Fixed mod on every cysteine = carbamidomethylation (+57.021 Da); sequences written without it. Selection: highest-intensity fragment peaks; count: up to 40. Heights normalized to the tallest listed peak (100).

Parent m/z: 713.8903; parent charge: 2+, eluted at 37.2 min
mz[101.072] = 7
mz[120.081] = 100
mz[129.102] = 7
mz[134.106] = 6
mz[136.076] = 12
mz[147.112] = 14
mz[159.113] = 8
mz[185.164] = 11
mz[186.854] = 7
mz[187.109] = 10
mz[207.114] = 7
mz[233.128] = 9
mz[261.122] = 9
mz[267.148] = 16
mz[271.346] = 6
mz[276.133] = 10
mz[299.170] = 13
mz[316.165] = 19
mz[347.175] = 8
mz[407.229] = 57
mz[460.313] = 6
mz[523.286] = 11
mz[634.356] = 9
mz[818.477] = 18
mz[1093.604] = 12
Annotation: 147.112 [y1], 407.229 [y3], 634.356 [y5], 818.477 [y7], 1093.604 [y9], 187.109 [b2], 129.102 [y1-H2O], 316.165 [b3-H2O], 159.113 [a2], 233.128 [internal PY-CO], 261.122 [internal PY], 276.133 [internal FQ], 299.170 [internal ALN], 101.072 [imm Q], 120.081 [imm F], 136.076 [imm Y]
Peptide: VSFFQALNIPYK
ID confidence: 99%
Modifications: none; Molecular formula: C70H103N15O17; Mass error: +0.3 ppm; Matched intensity: 80%; Source protein: Large ribosomal subunit protein uL10-like insertion domain-containing protein (H312_01363, A0A059F278); Neutral mass: 1425.766 Da

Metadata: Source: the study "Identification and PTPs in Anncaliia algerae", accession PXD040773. The sample is from Anncaliia algerae. Peptides were generated by digestion with trypsin. How were the spectra acquired? On Q Exactive HF, using HCD.